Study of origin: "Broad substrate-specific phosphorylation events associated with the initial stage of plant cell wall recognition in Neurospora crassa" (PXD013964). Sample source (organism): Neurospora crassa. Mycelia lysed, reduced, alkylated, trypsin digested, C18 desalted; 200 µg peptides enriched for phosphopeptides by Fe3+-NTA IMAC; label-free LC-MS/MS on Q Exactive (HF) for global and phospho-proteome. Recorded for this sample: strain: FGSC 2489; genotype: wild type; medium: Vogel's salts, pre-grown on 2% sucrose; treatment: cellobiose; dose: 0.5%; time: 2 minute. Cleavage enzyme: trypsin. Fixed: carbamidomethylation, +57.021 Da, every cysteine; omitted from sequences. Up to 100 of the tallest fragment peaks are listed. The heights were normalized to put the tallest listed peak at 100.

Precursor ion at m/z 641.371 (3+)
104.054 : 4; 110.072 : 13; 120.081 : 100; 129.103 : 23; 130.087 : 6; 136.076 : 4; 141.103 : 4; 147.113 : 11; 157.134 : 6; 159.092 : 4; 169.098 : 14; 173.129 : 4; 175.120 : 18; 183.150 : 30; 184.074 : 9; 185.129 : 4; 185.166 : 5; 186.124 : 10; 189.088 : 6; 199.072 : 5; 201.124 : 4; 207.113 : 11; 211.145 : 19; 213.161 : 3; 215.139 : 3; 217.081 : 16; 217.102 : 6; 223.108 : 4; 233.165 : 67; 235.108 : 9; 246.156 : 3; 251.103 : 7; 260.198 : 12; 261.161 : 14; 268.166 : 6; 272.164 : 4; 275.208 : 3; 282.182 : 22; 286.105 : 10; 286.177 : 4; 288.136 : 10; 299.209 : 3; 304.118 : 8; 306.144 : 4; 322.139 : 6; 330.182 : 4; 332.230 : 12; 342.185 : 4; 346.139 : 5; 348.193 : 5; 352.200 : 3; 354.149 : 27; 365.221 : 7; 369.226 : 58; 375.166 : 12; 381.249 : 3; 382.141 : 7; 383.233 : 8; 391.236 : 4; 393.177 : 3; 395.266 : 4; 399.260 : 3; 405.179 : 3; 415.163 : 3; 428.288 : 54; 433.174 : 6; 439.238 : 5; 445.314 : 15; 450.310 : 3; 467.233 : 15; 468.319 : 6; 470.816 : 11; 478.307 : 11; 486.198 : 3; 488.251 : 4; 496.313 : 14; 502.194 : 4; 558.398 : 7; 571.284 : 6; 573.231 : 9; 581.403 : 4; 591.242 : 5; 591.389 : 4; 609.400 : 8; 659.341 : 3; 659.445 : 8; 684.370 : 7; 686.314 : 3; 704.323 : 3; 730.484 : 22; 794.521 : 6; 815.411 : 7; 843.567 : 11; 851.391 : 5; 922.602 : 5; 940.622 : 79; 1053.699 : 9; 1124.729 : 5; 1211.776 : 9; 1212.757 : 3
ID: LFSESFSALPLATLIGKK
Match probability: 0.99
Modified residues: none
Molecular formula: C91H148N20O25
Theoretical neutral mass: 1921.0925 Da
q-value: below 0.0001
Measured neutral mass: 1921.091 Da
Order taken from the database: L1-F2, E4-F6, S7-A8
Ion assignments: F immonium (120.081); y1-H2O (129.103); y1-NH3 (130.087); y1 (147.113); int. AL-CO (157.134); int. LP-CO (183.150); int. AL (185.129); int. GK (186.124); int. SE-CO (189.088); int. SE-H2O (199.072); int. FS-CO (207.113); int. LP (211.145); int. TL (215.139); int. SE (217.081); a2 (233.165); int. FS (235.108); b2 (261.161); int. LAT-H2O (268.166); y2 (275.208); int. ALP (282.182); int. LAT (286.177); int. FSA-H2O (288.136); int. IGK (299.209); int. FSA (306.144); int. SFS (322.139); b3-H2O (330.182); y3 (332.230); b3 (348.193); int. SFSA (393.177); int. ALPL (395.266); int. LATL (399.260); y4-NH3 (428.288); y4 (445.314); y9++ (470.816); int. PLATL (496.313); y5 (558.398); int. PLATLI (609.400); y6 (659.445); y7 (730.484); y8 (843.567); b8-H2O (851.391); y9-H2O (922.602); y9 (940.622); y10 (1053.699); y12 (1211.776)